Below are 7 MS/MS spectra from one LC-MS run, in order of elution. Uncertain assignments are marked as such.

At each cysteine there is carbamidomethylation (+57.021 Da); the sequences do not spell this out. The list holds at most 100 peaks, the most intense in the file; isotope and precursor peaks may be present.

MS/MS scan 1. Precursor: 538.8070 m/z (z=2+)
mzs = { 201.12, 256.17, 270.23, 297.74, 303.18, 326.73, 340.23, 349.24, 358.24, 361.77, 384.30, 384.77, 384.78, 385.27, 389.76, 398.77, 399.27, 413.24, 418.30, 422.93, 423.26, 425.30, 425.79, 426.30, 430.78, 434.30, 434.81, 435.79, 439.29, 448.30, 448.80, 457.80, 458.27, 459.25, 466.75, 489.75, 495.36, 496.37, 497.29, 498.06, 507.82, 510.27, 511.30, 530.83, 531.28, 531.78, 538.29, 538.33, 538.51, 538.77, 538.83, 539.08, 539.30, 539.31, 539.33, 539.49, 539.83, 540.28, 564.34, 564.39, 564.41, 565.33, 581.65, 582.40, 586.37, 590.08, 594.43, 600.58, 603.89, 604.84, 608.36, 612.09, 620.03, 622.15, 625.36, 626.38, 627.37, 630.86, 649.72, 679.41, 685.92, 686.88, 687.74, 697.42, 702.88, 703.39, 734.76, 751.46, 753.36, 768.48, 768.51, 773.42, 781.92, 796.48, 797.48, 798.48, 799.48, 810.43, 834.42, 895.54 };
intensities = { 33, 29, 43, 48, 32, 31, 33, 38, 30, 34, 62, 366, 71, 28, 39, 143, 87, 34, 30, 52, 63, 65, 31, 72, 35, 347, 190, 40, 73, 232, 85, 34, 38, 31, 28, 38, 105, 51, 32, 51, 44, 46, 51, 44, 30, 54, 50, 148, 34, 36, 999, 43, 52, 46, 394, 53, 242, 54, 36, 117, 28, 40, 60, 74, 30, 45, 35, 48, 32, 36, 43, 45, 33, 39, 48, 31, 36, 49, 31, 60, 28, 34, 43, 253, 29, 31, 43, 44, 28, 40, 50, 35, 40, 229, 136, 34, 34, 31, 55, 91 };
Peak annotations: b2 +RI 270.23, b6 697.42, b7 +V 796.48, b7²⁺ 398.77, b8 +V 895.54, b8²⁺ 448.30, b3-H2O 349.24, b5-H2O 564.39, b6-H2O 679.41, b4 or y4 495.36, b7 iso1 797.48
Putative IDs:
1) RIPKSDVVY (prob. 0.75)
2) something else (prob. 0.25)
Precursor neutral mass: 1075.599 Da

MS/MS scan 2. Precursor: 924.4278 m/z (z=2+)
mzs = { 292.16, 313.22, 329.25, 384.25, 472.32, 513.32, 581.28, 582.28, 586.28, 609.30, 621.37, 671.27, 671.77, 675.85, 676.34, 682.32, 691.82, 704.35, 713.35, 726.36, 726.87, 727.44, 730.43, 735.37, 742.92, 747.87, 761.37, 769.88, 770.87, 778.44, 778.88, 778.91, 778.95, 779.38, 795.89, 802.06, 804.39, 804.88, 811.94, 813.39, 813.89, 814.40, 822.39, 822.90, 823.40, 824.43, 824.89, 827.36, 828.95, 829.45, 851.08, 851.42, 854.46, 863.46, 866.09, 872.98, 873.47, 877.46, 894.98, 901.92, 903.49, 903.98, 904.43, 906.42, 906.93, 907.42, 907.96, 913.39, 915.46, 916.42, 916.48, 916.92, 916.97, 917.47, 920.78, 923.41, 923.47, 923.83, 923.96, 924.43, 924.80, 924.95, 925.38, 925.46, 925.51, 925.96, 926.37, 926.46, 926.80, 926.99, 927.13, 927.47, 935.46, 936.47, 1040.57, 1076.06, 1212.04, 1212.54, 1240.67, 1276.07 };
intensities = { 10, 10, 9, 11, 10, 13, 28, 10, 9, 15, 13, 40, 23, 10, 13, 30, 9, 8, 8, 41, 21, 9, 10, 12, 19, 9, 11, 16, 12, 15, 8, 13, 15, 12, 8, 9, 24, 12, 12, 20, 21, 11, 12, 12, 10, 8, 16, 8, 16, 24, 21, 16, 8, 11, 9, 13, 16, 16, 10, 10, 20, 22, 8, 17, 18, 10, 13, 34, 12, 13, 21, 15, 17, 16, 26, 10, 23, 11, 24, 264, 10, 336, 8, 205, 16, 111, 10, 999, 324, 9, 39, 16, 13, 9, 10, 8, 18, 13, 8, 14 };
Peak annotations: y5 581.28, y6 +T 682.32, y9 +SGS 913.39, y5 iso1 582.28
Putative IDs:
1) AQLAAQHSQSGSTTTSSW (prob. 0.90)
Modified residues: none; Theoretical neutral mass: 1846.8446 Da; Precursor error: -1.9 ppm; Precursor neutral mass: 1846.841 Da

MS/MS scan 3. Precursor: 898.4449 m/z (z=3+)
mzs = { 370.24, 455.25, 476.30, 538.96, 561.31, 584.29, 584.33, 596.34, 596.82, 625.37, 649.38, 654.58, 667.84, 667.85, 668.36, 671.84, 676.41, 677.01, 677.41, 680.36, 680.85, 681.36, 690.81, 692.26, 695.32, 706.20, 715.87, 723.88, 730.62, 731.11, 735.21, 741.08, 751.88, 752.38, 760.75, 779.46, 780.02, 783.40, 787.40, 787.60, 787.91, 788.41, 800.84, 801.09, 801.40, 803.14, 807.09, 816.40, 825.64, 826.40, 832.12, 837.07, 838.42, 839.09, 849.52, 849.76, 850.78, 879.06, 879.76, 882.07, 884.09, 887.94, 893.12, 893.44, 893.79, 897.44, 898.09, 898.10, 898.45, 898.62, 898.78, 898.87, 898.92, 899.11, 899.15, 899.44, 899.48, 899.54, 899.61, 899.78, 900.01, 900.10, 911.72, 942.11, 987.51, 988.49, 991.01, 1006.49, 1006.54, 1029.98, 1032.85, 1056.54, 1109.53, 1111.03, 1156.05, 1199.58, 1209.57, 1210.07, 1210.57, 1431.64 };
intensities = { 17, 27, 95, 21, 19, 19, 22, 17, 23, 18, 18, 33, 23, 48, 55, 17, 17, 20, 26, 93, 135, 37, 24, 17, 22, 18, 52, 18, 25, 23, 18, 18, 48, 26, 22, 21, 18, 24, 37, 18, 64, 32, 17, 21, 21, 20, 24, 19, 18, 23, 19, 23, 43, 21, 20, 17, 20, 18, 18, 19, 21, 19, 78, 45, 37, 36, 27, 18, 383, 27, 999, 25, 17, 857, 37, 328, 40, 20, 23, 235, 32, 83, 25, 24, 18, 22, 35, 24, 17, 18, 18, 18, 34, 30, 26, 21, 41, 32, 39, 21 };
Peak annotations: y9 987.51, y21²⁺ 1199.58
Putative IDs:
1) GHTWQVQDKIDANNVAYTTGKLSF (prob. 0.25)
2) something else (prob. 0.75)
Precursor neutral mass: 2692.313 Da

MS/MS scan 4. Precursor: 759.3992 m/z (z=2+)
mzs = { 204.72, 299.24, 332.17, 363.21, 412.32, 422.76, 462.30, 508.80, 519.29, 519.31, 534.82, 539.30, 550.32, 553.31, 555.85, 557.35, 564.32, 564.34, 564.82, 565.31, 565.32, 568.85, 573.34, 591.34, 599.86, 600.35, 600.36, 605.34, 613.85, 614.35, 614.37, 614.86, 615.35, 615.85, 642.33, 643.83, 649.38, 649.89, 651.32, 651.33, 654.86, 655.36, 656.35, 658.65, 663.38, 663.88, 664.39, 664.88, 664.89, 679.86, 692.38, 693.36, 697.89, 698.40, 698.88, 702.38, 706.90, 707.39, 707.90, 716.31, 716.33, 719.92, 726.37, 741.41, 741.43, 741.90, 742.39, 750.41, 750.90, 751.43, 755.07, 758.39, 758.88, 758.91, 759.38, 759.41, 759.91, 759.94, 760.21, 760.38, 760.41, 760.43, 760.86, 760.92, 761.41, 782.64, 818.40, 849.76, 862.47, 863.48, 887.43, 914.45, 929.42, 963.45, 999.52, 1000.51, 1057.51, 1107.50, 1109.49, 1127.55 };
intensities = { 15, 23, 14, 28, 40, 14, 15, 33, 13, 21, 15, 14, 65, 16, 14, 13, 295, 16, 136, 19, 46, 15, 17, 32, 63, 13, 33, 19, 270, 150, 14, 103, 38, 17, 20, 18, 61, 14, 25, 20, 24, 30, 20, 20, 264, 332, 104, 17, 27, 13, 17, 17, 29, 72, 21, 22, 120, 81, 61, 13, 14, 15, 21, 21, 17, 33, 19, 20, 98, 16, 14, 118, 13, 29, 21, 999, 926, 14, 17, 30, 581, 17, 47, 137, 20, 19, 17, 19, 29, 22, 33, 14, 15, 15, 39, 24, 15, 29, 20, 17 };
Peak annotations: nothing assigned
Putative IDs: unassigned
Precursor neutral mass: 1516.784 Da

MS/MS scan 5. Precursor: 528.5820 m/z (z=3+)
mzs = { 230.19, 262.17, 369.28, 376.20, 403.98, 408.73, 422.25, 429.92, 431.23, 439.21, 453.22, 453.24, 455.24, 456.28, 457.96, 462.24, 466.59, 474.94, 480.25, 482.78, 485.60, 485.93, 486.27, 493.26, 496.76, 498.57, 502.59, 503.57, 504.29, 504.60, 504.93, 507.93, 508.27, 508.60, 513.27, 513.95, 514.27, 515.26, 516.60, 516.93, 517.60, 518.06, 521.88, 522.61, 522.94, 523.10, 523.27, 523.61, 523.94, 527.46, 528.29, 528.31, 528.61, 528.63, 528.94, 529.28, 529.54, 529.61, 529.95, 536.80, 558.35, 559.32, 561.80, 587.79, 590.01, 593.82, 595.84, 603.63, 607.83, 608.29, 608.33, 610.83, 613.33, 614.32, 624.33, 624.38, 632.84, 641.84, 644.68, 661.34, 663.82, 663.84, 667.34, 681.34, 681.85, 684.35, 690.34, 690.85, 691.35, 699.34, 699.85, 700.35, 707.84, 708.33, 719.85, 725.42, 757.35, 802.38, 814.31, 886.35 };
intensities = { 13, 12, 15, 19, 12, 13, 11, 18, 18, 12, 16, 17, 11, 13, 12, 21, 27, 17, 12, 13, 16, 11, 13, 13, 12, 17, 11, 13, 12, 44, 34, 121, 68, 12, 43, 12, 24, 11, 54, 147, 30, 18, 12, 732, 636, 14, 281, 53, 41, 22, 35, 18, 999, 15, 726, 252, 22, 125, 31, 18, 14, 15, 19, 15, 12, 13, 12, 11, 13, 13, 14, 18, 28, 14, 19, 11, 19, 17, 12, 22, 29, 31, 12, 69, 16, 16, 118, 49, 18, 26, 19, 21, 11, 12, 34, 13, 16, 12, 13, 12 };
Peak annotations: nothing assigned
Putative IDs: not identified
Precursor neutral mass: 1582.724 Da

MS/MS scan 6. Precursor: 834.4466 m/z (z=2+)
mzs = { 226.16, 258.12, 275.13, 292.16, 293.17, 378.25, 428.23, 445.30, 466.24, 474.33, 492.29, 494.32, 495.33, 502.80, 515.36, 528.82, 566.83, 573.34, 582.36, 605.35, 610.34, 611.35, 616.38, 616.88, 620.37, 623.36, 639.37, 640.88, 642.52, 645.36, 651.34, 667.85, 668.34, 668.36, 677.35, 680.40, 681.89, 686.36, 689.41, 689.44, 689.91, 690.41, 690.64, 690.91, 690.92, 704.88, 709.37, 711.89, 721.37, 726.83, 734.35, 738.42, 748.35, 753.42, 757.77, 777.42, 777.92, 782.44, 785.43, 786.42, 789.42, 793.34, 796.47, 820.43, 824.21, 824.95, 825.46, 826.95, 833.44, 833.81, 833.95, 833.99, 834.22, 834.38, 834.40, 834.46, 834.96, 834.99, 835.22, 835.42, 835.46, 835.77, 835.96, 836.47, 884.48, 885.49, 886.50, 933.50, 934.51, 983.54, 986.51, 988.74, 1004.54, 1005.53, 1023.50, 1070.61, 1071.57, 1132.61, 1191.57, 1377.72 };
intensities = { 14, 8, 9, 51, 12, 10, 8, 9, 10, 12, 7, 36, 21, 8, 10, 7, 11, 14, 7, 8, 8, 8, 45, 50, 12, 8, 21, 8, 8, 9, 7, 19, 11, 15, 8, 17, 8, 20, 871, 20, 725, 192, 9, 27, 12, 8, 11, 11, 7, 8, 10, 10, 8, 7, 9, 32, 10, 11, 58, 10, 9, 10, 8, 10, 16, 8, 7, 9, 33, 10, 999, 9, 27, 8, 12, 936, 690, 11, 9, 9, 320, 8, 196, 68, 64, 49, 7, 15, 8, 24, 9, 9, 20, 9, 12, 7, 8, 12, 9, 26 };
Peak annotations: nothing assigned
Putative IDs: none found
Precursor neutral mass: 1666.879 Da

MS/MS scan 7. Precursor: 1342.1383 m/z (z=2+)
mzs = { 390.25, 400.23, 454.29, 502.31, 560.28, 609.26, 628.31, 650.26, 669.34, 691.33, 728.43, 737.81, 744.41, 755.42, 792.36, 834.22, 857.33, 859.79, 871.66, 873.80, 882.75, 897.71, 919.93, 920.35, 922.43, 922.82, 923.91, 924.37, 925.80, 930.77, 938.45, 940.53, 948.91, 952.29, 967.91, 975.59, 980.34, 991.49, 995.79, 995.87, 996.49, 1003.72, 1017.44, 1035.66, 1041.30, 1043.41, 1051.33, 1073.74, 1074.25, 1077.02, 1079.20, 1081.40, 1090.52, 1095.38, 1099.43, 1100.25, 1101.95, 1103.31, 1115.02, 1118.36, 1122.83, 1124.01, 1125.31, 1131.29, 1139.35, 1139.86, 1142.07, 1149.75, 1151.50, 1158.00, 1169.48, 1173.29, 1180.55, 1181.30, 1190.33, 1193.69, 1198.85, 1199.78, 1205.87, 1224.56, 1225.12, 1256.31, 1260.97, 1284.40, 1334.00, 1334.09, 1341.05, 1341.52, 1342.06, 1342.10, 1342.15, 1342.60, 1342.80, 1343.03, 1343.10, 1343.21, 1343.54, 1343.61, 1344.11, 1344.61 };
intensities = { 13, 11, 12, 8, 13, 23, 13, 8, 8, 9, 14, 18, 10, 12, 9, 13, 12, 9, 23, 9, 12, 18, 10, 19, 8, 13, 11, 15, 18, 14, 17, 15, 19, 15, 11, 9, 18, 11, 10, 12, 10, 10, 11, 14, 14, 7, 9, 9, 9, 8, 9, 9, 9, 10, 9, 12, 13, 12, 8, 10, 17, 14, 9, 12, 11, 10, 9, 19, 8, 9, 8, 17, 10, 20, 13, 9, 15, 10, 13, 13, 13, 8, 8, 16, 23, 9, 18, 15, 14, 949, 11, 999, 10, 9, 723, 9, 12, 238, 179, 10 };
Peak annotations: nothing assigned
Putative IDs: not identified
Precursor neutral mass: 2682.262 Da

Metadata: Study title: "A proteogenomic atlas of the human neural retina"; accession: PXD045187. The sample under study is from Homo sapiens. Enzymatic digestion was performed using chymotrypsin. Instrument = timsTOF Pro 2. Expect fragment mass errors of up to 0.5 m/z.